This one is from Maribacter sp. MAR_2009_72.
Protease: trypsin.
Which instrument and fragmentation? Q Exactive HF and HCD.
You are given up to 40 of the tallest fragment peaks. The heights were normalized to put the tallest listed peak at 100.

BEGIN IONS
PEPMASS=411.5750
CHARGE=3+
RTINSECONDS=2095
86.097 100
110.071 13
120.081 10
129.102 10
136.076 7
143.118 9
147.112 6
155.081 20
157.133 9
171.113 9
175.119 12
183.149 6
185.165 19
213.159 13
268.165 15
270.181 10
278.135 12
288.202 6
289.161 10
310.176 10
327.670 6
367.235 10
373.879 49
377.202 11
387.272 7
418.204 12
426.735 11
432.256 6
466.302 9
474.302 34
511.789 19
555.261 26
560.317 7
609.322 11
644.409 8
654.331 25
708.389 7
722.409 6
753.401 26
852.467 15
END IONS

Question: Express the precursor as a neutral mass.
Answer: Applying (m/z − 1.00728) × 3 yields 1231.703 Da.

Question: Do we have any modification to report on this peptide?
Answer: No, none.

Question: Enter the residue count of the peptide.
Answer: It contains 11 residues.

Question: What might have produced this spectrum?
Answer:
#1 LPGIVVVHENR (99%)

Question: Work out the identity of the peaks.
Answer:
L/I immonium: 86.097
H immonium: 110.071
internal-GI-CO: 143.118
internal-PG: 155.081
internal-GI: 171.113
y1: 175.119
a2: 183.149
internal-IV-CO: 185.165
internal-IV: 213.159
b3: 268.165
internal-GIV: 270.181
y4^2: 278.135
y2: 289.161
y5^2: 327.670
internal-PGIV: 367.235
y10^3: 373.879
y6^2: 377.202
y3: 418.204
y7^2: 426.735
internal-PGIVV: 466.302
y9^2: 511.789
y4: 555.261
y10^2: 560.317
y5: 654.331
y6: 753.401
y7: 852.467